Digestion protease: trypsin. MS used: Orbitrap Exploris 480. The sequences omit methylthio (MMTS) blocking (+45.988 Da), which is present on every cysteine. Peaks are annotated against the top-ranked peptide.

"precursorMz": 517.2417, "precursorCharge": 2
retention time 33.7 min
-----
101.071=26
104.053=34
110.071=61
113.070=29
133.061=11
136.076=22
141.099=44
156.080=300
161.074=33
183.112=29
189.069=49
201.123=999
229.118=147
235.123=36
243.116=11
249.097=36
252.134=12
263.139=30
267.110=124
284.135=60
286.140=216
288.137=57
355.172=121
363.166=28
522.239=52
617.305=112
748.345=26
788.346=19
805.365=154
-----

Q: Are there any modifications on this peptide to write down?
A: None.

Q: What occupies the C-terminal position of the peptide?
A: Histidine, H.

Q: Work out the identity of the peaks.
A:
y2+: 284.135
y3+: 355.172
y5+: 617.305
y6+: 748.345
y7+: 805.365
b2+: 229.118
b3+: 286.140
y2-NH3+: 267.110
y7-NH3+: 788.346
a2+: 201.123
int(GM-CO): 161.074
int(GM): 189.069
int(VY): 263.139
int(GMV): 288.137
int(YAQ): 363.166
immonium Q: 101.071
immonium M: 104.053
immonium H: 110.071
immonium Y: 136.076

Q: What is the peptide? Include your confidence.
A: DIGMVYAQH
Estimated confidence: 99%

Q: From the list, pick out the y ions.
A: y2, y3, y5, y6 and y7.

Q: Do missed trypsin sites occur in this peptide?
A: No missed sites.

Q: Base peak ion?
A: m/z: 201.123 | Ion: a2+ | Description: the first 2 residues (DI), charge 1+, minus CO